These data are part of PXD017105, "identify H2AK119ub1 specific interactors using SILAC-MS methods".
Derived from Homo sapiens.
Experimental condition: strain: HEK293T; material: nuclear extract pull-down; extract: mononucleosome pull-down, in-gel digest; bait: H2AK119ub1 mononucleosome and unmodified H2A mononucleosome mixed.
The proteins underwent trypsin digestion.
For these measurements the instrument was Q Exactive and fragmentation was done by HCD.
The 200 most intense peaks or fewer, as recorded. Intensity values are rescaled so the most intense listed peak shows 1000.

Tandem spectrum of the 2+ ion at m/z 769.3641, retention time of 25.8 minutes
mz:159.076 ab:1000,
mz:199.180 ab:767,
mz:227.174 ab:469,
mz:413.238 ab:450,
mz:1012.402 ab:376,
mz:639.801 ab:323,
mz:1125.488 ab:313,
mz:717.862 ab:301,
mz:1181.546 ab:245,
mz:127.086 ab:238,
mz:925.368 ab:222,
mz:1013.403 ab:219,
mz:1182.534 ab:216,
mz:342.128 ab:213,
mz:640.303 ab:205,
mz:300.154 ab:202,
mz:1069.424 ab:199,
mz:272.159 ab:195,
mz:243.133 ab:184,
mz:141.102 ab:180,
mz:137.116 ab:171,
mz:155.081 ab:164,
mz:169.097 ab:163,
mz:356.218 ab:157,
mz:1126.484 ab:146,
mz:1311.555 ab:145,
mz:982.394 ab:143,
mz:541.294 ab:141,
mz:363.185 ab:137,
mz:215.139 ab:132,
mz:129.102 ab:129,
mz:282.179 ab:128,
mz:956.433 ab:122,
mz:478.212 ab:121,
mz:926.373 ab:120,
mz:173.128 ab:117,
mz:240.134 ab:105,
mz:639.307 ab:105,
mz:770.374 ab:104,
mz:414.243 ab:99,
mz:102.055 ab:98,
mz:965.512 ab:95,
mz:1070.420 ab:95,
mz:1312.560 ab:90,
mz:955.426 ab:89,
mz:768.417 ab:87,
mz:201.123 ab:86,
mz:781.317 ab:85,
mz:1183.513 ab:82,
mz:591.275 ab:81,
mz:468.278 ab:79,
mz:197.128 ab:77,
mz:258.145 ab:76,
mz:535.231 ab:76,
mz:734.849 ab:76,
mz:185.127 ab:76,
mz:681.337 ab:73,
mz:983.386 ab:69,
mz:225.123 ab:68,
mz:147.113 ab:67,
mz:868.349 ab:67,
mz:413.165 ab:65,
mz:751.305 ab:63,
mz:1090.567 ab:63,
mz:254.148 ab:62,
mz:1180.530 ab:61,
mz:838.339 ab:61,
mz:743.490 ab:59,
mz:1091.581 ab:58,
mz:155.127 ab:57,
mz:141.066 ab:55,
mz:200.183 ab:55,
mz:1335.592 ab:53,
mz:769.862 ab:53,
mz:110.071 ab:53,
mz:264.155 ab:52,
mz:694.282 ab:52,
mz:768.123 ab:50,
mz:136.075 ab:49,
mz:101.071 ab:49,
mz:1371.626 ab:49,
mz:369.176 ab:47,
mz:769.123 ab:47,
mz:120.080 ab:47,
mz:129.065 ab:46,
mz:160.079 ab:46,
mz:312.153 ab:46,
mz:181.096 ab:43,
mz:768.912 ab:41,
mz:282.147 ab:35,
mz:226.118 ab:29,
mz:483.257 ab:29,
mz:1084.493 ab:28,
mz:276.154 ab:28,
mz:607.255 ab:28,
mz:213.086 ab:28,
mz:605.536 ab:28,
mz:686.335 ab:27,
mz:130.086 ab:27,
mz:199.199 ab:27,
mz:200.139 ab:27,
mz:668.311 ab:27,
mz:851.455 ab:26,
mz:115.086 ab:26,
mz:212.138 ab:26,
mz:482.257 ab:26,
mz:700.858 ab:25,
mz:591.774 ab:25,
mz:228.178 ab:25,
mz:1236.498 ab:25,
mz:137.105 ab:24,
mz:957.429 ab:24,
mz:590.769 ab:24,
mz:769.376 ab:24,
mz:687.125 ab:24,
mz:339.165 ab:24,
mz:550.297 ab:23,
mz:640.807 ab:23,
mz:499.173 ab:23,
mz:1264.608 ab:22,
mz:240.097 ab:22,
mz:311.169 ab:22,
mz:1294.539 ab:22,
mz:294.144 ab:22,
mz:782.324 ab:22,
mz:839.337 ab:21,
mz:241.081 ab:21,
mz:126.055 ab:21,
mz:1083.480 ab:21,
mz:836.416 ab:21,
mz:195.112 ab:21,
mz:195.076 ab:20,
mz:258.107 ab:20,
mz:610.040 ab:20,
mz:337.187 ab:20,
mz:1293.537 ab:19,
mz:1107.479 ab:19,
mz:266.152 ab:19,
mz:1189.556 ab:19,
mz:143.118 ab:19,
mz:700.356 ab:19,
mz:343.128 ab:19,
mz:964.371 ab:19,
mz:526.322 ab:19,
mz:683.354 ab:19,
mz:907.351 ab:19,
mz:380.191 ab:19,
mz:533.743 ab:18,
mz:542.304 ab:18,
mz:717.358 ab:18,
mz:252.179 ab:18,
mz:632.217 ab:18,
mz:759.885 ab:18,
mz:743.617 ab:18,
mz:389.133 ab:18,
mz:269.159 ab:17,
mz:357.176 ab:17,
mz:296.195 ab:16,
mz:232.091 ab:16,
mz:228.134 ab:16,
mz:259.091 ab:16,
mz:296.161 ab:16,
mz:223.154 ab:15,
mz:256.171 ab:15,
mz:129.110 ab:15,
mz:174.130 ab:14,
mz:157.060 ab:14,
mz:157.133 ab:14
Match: ILE(cam)LSGSSSEDSEK (0.75) or other (0.25)
Measured neutral mass: 1536.714 Da
Explained peaks: 102.055 -> imm E, 129.102 -> y1-H2O, 130.086 -> y1-NH3, 147.113 -> y1, 199.180 -> a2, 200.183 -> a2 isotope, 227.174 -> b2, 228.178 -> b2 isotope, 232.091 -> internal SGS, 258.145 -> y2-H2O, 276.154 -> y2, 363.185 -> y3, 413.238 -> b3, 414.243 -> b3 isotope, 478.212 -> y4, 526.322 -> b4, 607.255 -> y5, 694.282 -> y6, 781.317 -> y7, 782.324 -> y7 isotope, 868.349 -> y8, 925.368 -> y9, 926.373 -> y9 isotope, 1012.402 -> y10, 1013.403 -> y10 isotope, 1107.479 -> y11-H2O, 1125.488 -> y11, 1126.484 -> y11 isotope, 1293.537 -> y12-H2O, 1294.539 -> y12-H2O isotope, 1311.555 -> y12, 1312.560 -> y12 isotope